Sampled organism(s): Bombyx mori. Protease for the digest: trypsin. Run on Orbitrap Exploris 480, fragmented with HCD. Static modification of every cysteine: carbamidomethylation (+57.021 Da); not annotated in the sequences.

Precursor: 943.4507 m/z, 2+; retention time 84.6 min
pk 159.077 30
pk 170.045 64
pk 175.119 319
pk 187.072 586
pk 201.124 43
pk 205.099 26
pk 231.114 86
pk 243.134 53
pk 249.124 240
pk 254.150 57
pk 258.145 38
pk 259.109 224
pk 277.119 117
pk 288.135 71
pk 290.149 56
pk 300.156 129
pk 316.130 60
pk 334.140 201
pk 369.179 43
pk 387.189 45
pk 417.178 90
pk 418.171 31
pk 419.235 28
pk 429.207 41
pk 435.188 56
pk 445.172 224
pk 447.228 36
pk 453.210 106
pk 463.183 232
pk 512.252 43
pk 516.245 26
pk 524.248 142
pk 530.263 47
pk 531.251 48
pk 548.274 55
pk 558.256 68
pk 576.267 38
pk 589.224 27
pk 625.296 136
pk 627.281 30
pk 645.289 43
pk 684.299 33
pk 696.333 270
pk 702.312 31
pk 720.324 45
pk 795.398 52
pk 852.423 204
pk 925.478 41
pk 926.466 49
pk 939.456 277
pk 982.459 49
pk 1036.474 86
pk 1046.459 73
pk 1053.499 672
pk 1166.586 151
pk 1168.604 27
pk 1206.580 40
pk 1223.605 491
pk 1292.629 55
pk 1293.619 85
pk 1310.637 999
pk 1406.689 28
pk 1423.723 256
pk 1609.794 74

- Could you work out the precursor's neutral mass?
  Taking the proton mass 1.00728 off the m/z and then multiplying by 2 gives 1884.887 Da.

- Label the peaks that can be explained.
  GE-CO internal (159.08); y1 (175.12); GE internal (187.07); IS internal (201.12); FG internal (205.10); EI internal (243.13); a2 (249.12); ISG internal (258.15); b2-H2O (259.11); b2 (277.12); y2 (290.15); GEI internal (300.16); b3-H2O (316.13); b3 (334.14); GEIS internal (387.19); a4 (435.19); b4-H2O (445.17); FGEI internal (447.23); y3 (453.21); b4 (463.18); y4 (524.25); a5 (548.27); b5-H2O (558.26); b5 (576.27); y5 (625.30); b6-H2O (645.29); y6 (696.33); b7-H2O (702.31); b7 (720.32); y7 (795.40); y8 (852.42); y9 (939.46); y10-NH3 (1036.47); y10 (1053.50); y11 (1166.59); y12-NH3 (1206.58); y12 (1223.61); y13-H2O (1292.63); y13-NH3 (1293.62); y13 (1310.64); y14-NH3 (1406.69); y14 (1423.72); y16 (1609.79)

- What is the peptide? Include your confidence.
  EFGEISGINSGVATAYDR
Estimated probability: 99%

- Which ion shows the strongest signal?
  The ion at m/z 1310.637 is y13, corresponding to the last 13 residues (SGINSGVATAYDR), charge 1+.

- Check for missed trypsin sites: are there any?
  Missed sites: 0.

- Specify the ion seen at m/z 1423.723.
  The peak at m/z 1423.723 is assigned to y14, which represents the last 14 residues (ISGINSGVATAYDR), charge 1+.

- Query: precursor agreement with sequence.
  Compared with the calculated m/z (943.4500), the error amounts to +0.8 ppm.